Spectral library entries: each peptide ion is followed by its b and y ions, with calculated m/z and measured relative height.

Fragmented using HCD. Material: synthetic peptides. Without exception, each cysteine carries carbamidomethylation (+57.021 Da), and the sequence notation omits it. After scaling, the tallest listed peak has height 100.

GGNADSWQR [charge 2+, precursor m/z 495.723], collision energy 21
115.050  3 b2
175.119  20 y1
229.093  25 b3
300.130  52 b4
303.178  18 y2
415.157  11 b5
438.702  26 y7(2+)
467.212  14 y8(2+)
489.257  25 y3
576.289  47 y4
691.316  100 y5
762.353  32 y6
876.396  3 y7

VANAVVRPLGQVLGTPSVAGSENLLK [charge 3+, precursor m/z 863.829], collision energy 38
147.113  42 y1
171.113  76 b2
187.144  6 y3(2+)
244.166  49 y4(2+)
260.197  28 y2
285.156  100 b3
356.193  81 b4
373.281  12 y3
455.261  40 b5
487.324  31 y4
553.327  23 b11(2+)
557.809  9 y11(2+)
602.862  10 b12(2+)
616.366  15 y5
703.398  18 y6
710.431  45 b7
760.420  79 y7
831.457  80 y8
920.568  26 b9
930.525  30 y9
977.589  15 b10
1017.557  41 y10
1105.648  73 b11
1114.610  87 y11
1204.716  40 b12
1272.679  21 y13
1317.800  15 b13
1374.822  11 b14
1385.763  7 y14
1475.869  9 b15

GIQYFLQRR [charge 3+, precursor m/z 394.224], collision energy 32
166.114  1 y2(2+)
171.113  13 b2
175.119  41 y1
230.143  3 y3(2+)
286.685  13 y4(2+)
299.171  2 b3
331.220  2 y2
360.219  29 y5(2+)
441.751  57 y6(2+)
459.279  4 y3
505.780  100 y7(2+)
572.363  4 y4
719.431  5 y5
882.494  1 y6

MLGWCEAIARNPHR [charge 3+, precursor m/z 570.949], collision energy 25
175.119  1 y1
245.132  10 b2
302.153  2 b3
375.710  1 y6(2+)
409.231  1 y3
432.252  1 y7(2+)
467.770  1 y8(2+)
488.233  1 b4
523.274  1 y4
532.291  2 y9(2+)
612.307  16 y10(2+)
705.346  8 y11(2+)
733.857  100 y12(2+)
768.864  1 b13(2+)
790.399  18 y13(2+)

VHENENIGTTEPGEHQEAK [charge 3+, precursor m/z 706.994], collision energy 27
147.113  5 y1
218.150  9 y2
237.135  23 b2
306.659  2 y5(2+)
347.193  3 y3
362.156  6 b6(2+)
366.177  8 b3
418.698  7 b7(2+)
447.209  6 b8(2+)
448.217  75 y8(2+)
475.251  6 y4
480.220  4 b4
497.733  4 b9(2+)
512.738  3 y9(2+)
548.257  2 b10(2+)
563.262  8 y10(2+)
609.263  4 b5
612.310  7 y5
612.778  5 b11(2+)
613.786  3 y11(2+)
642.297  6 y12(2+)
723.306  20 b6
755.860  4 y14(2+)
798.374  6 y7
820.382  2 y15(2+)
836.390  21 b7
877.403  12 y16(2+)
893.411  13 b8
895.427  100 y8
941.924  21 y17(2+)
951.417  6 b17(2+)
986.935  5 b18(2+)
994.459  8 b9
1024.469  9 y9
1125.517  12 y10
1224.549  11 b11
1226.565  6 y11
1283.586  9 y12

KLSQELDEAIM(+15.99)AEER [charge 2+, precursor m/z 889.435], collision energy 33
175.119  100 y1
242.186  53 b2
304.162  78 y2
329.218  26 b3
433.204  23 y3
457.277  13 b4
504.241  37 y4
586.320  22 b5
651.277  35 y5
699.404  24 b6
764.361  30 y6
814.430  37 b7
835.398  41 y7
943.473  10 b8
964.440  53 y8
1014.510  19 b9
1079.467  68 y9
1127.594  18 b10
1192.551  48 y10
1321.594  33 y11
1536.685  16 y13

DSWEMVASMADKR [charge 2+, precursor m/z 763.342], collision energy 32
175.119  41 y1
303.214  50 y2
389.146  13 b3
489.278  4 y4
518.188  38 b4
569.273  5 y10(2+)
620.318  7 y5
649.229  18 b5
707.350  38 y6
778.388  100 y7
877.456  57 y8
1008.497  60 y9
1137.539  28 y10

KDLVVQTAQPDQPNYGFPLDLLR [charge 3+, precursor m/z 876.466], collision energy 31
175.119  15 y1
244.129  9 b2
288.203  7 y2
363.729  10 y6(2+)
401.287  18 y3
456.282  18 b4
516.314  9 y4
555.350  21 b5
598.320  4 b11(2+)
629.398  6 y5
652.854  40 y11(2+)
683.409  14 b6
726.451  100 y6
784.456  12 b7
822.923  19 y14(2+)
849.428  9 b15(2+)
855.493  25 b8
873.519  28 y7
877.939  6 b16(2+)
930.541  89 y8
983.552  67 b9
1093.604  32 y9
1195.632  14 b11
1207.647  20 y10
1304.700  71 y11
1323.690  26 b12
1644.838  8 y14

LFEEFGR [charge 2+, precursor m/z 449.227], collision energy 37
175.119  37 y1
232.140  13 y2
261.160  12 b2
379.209  39 y3
508.251  45 y4
637.294  100 y5
784.362  64 y6

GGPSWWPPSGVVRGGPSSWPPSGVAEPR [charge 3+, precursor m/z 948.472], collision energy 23
175.119  1 y1
212.103  1 b3
272.172  4 y2
299.135  1 b4
455.243  4 y9(2+)
485.214  6 b5
671.294  16 b6
683.841  1 y13(2+)
768.346  1 b7
812.426  1 y8
818.913  1 y16(2+)
874.929  1 b18(2+)
909.479  5 y9
946.492  1 y19(2+)
967.968  2 b19(2+)
990.008  1 y20(2+)
1016.495  1 b20(2+)
1038.535  7 y21(2+)
1087.061  100 y22(2+)
1180.101  25 y23(2+)
1186.582  1 b24(2+)
1207.589  1 b12
1273.140  2 y24(2+)
1316.656  1 y25(2+)
1934.930  1 b19

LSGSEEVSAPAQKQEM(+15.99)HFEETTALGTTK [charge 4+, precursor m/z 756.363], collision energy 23
147.113  2 y1
201.123  46 b2
248.160  2 y2
258.145  2 b3
345.177  7 b4
406.230  3 y4
474.219  5 b5
519.314  2 y5
590.351  2 y6
599.304  2 y11(2+)
603.262  7 b6
658.307  2 b18(3+)
667.833  2 y12(2+)
689.333  3 y18(3+)
701.321  3 b19(3+)
702.330  11 b7
721.684  20 y19(3+)
741.351  13 y13(2+)
744.336  4 b20(3+)
745.363  16 y20(3+)
771.376  4 b15(2+)
774.374  38 y21(3+)
792.446  2 y8
807.397  30 y22(3+)
850.411  31 y23(3+)
869.901  3 y15(2+)
893.425  19 y24(3+)
922.436  22 y25(3+)
933.949  3 y16(2+)
941.443  100 y26(3+)
970.454  73 y27(3+)
1050.531  6 y10
1082.023  10 y19(2+)
1117.542  4 y20(2+)
1161.057  7 y21(2+)

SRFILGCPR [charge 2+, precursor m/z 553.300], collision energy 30
175.119  37 y1
244.140  29 b2
272.172  22 y2
391.209  9 b3
432.202  4 y3
489.224  55 y4
504.293  13 b4
509.784  11 y8(2+)
602.308  71 y5
617.377  17 b5
674.398  17 b6
715.392  44 y6
834.429  67 b7
862.460  100 y7
931.482  13 b8

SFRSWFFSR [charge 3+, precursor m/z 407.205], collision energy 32
175.119  33 y1
235.108  7 b2
262.151  37 y2
391.209  17 b3
409.219  100 y3
478.241  16 b4
493.254  18 y7(2+)
556.288  39 y4
566.788  16 y8(2+)
664.320  25 b5
811.389  4 b6

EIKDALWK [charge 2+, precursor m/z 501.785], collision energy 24
147.113  62 y1
243.134  18 b2
333.192  45 y2
371.229  2 b3
380.721  47 y6(2+)
437.263  100 y7(2+)
446.276  8 y3
486.256  8 b4
517.313  38 y4
557.293  3 b5
632.340  55 y5
670.377  11 b6
760.435  81 y6
856.456  12 b7
873.519  2 y7